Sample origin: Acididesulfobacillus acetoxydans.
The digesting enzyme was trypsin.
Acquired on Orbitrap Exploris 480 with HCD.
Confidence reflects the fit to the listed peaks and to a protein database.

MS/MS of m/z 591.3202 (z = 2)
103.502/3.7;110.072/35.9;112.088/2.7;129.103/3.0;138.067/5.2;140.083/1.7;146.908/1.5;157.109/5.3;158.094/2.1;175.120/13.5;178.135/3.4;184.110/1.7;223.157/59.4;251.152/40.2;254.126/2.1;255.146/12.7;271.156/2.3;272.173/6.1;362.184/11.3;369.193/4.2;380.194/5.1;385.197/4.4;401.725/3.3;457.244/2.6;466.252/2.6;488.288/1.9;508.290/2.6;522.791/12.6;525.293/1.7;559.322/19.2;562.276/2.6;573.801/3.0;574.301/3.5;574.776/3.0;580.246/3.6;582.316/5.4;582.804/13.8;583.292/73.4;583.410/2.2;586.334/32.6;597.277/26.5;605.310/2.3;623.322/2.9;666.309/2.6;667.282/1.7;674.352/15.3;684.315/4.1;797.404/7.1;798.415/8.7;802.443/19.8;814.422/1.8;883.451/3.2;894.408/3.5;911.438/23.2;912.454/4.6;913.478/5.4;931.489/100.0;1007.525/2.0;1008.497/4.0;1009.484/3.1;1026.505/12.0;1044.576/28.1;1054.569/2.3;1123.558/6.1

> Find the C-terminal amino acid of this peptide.
Arginine [R].

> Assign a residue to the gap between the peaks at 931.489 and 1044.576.
Observed difference: 113.087. Matching residue: leucine or isoleucine (L/I). Residue mass: 113.084.

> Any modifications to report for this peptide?
No reportable modification.

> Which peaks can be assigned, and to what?
110.072 = immonium H | 112.088 = immonium R-NH3 | 157.109 = y1-H2O | 158.094 = y1-NH3 | 175.120 = y1 | 223.157 = a2 | 251.152 = b2 | 271.156 = y5-H2O++ | 362.184 = b3-H2O | 380.194 = b3 | 401.725 = y7++ | 457.244 = y8-H2O++ | 466.252 = y8++ | 488.288 = y4 | 508.290 = b4 | 522.791 = y9++ | 559.322 = y5 | 582.316 = parent-H2O++ | 582.804 = parent-NH3++ | 605.310 = b5-H2O | 623.322 = b5 | 674.352 = y6 | 802.443 = y7 | 913.478 = y8-H2O | 931.489 = y8 | 1007.525 = b9 | 1044.576 = y9

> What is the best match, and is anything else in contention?
HIEKDAALER (secure, 99%)
Apparently also in the isolation window: RNNPDSLNPR, charge 2, m/z 591.80; its peaks: 272.173 = y2 | 385.197 = b3 | 586.334 = y5 | 597.277 = b5 | 798.415 = y7 | 911.438 = b8 | 912.454 = y8 | 1008.497 = b9 | 1026.505 = y9